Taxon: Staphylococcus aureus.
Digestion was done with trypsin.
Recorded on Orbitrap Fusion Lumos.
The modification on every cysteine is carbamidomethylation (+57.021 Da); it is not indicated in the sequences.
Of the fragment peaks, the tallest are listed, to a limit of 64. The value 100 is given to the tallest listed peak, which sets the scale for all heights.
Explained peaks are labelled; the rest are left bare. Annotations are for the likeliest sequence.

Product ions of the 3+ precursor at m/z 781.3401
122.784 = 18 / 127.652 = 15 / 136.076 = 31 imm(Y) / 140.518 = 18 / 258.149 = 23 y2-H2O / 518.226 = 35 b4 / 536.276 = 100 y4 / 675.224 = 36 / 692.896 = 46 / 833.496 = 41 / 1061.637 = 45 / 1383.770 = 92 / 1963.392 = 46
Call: IM[+15.9949]QESCNM[+15.9949]LDYFEIPYEK (60%) / something else (40%)
Measured neutral mass: 2340.998 Da